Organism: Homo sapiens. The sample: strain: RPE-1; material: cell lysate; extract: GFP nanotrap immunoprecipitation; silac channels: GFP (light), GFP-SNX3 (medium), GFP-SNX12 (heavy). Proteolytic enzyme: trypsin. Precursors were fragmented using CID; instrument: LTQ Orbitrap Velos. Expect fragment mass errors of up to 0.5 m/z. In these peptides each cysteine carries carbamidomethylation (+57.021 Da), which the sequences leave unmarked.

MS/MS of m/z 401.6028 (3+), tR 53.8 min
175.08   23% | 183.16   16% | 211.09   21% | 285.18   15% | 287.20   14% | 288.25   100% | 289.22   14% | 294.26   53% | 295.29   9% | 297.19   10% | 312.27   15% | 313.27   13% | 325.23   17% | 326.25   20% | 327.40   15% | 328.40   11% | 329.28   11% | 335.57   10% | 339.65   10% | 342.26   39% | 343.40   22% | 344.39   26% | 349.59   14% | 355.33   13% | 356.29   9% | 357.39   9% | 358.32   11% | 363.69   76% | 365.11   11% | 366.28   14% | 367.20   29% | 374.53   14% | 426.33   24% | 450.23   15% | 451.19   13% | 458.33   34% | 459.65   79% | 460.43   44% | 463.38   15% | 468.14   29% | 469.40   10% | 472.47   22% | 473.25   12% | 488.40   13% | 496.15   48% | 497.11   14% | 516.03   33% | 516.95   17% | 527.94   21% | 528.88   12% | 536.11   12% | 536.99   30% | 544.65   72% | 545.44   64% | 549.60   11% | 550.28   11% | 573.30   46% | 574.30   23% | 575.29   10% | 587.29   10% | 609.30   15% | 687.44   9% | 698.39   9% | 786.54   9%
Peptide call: NGIK(+4.03)VNFK(+4.03)IR(+6.02)
Posterior probability: 0.99
PTMs: a SILAC label on K4, a SILAC label on K8 and a heavy SILAC label on R10
Molecular formula: C48[13C]6H85[2H]8N17O13
Share of listed intensity explained: 29%
Backbone bonds with an ion: 7 of 9
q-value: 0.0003
Protein match: Green fluorescent protein (GFP, P42212)
What each peak is: 285.18 [b3+] | 294.26 [y2+] | 344.39 [y5++] | 363.69 [y9+++] | 426.33 [y3+] | 459.65 [y7++] | 544.65 [y9++] | 573.30 [y4+] | 574.30 [y4+ iso1] | 687.44 [y5+] | 786.54 [y6+]